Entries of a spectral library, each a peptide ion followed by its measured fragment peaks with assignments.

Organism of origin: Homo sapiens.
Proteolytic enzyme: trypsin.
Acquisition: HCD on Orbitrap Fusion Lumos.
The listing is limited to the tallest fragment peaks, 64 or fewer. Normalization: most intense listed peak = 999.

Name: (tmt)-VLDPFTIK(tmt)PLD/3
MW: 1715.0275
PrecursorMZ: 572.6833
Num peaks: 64
110.071 31
120.081 306 Imm-F
136.076 51
159.092 82
175.119 33
178.325 235
183.149 473 internal-PL-CO
187.145 48
211.144 234 internal-PL
217.134 38
230.170 871 cleaved tag
241.119 38
247.129 91 y2
301.245 92 a1
313.245 75
327.705 52
328.166 38 internal-PFT-H2O
329.239 156 b1
330.270 39
339.204 48
344.182 431 y3
346.179 32 internal-PFT
353.153 35
376.277 90
386.261 191
402.143 54
420.153 41
433.299 30
442.323 130 b2
471.350 71 internal-IK(tmt)
485.303 39
485.803 49
499.345 41
523.342 71
537.858 31
545.334 68
557.350 999 b3
594.383 80
646.336 32
654.402 229 b4
664.435 31
666.393 30
672.939 117
673.438 211
677.932 32 b8-H2O^2
678.428 61 b8-NH3^2
686.934 310 b8^2
687.435 699
701.439 205 y4
704.907 43
773.476 43 a5
788.522 48
801.471 104 b5
814.524 61 y5
816.517 125 internal-PFTIK(tmt)
828.448 39
884.507 105 b6-H2O
902.519 58 b6
915.567 82 y6
1015.604 46 b7
1017.634 32
1032.619 45
1033.631 48
1217.734 31
Match confidence: 0.90
Alternative assignments: (tmt)-VIDPFTIK(tmt)PLD [0.05]